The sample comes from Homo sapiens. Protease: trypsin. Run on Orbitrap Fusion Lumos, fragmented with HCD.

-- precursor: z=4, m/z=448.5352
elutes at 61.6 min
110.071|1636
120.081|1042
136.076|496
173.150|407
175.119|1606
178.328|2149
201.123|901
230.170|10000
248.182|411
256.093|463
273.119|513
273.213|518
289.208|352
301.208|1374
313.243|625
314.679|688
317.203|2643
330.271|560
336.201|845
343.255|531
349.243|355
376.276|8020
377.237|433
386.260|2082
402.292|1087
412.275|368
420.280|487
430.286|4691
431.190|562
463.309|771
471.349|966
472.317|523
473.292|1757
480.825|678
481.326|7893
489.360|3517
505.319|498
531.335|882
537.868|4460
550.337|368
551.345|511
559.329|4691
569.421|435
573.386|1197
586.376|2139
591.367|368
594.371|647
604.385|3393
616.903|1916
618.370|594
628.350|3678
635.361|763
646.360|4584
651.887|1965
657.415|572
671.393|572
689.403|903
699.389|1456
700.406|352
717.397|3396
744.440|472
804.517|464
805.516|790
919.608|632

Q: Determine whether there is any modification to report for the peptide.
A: Yes. Mods: a TMT 6/10/11-plex tag on the N-terminus, a TMT 6/10/11-plex tag on K7 and a TMT 6/10/11-plex tag on K10.

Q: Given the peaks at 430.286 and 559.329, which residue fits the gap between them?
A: The gap comes to 129.043. The residue that fits is glutamate (E), residue mass 129.043.

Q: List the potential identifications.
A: [TMT6plex]-SLESALK[TMT6plex]DLK[TMT6plex], 0.99

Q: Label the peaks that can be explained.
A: 230.170 whole tag, 289.208 a1+, 317.203 b1+, 376.276 y1+, 402.292 a2+, 412.275 b2-H2O+, 430.286 b2+, 471.349 y2-H2O+, 472.317 y4-H2O++, 473.292 int(K[TMT6plex]D), 481.326 y4++, 489.360 y2+, 531.335 a3+, 537.868 y5++, 559.329 b3+, 573.386 y6++, 586.376 y3-H2O+, 594.371 b7++, 604.385 y3+, 616.903 y7++, 618.370 a4+, 628.350 b4-H2O+, 646.360 b4+, 651.887 b8++, 657.415 int(ALK[TMT6plex]D), 689.403 a5+, 699.389 b5-H2O+, 717.397 b5+

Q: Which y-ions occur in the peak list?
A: y1, y2, y3, y4, y5, y6 and y7.